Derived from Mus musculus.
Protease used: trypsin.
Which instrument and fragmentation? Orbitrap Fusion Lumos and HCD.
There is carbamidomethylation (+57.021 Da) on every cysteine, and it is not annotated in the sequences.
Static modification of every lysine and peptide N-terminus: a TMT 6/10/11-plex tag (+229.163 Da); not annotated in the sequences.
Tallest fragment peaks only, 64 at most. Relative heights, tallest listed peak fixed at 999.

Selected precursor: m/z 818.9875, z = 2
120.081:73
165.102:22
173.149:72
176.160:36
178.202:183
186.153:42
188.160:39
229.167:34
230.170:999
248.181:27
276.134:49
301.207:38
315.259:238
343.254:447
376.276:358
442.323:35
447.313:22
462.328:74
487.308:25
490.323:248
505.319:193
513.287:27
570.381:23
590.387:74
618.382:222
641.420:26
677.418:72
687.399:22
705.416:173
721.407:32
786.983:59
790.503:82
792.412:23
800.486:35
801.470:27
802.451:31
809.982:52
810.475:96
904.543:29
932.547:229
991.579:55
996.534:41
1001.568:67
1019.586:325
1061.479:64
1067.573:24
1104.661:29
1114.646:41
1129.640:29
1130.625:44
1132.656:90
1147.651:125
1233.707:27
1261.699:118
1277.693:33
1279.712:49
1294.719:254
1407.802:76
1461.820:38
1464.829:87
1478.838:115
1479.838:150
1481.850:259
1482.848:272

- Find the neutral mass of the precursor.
  Computed: 1635.960 Da. Method: (m/z − 1.00728) × 2.

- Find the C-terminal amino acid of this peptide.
  Lysine, K.

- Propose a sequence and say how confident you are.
  * LFQSLNSLEK: secure

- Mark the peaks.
  cleaved tag 230.17, b1 343.25, y1 376.28, y9 1294.72, b2 490.32, a1 315.26, b6 932.55, b3 618.38, y2 505.32, b4 705.42, y8 1147.65, b9 1261.70, precursor-NH3 2+ 810.48, b8 1132.66, a3 590.39, a2 462.33, imm F 120.08, a4 677.42, b7-H2O 1001.57, precursor-H2O 2+ 809.98, internal FQ 276.13, y8-NH3 1130.63, b8-H2O 1114.65, b5-H2O 800.49, y9-NH3 1277.69, y5-NH3 802.45, a6 904.54, y8-H2O 1129.64, a8 1104.66, b5-NH3 801.47, a9 1233.71, y2-H2O 487.31, b4-H2O 687.40